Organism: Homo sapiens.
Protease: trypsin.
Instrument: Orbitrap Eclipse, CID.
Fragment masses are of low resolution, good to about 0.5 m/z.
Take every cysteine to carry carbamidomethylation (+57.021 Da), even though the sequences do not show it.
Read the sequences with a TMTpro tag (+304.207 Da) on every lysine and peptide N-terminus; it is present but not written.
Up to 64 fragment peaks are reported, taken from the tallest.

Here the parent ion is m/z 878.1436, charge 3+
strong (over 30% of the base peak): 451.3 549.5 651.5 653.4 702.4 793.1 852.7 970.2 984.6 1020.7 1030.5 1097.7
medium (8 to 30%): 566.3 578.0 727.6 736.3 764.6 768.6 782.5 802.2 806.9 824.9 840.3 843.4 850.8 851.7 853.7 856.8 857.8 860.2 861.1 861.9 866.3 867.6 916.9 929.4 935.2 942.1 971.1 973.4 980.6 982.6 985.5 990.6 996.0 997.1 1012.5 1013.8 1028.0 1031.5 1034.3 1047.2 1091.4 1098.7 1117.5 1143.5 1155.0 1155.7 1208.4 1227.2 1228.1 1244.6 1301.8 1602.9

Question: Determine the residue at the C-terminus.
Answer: Lysine, symbol K.

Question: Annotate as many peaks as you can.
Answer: y1 (451.3), y2 (566.3), y3 (653.4), y5 (929.4), y6 (1030.5), y7 (1143.5), y8 (1244.6), y11^2 (768.6), y12^2 (824.9), b4 (702.4), b7 (984.6), b8 (1097.7), b8^2 (549.5), b9^2 (578.0), b10 (1301.8), b10^2 (651.5), b13 (1602.9), b13^2 (802.2), b14^2 (852.7), b16^2 (990.6), b17^2 (1034.3), y6-H2O (1012.5), b13-H2O^2 (793.1), y4 or b5-NH3 (782.5), b7 13C (985.5), y6 13C (1031.5), b8 13C (1098.7)

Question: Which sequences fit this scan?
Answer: LGINPANIGFSTLTM[Oxidation]ESDK (0.99)

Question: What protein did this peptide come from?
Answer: Clathrin heavy chain 2 (CLTCL1, P53675), residues 18 to 36 (shared; other genes: 1).

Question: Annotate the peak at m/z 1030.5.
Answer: The peak at m/z 1030.5 is y6: the last 6 residues (TMESDK), charge 1+.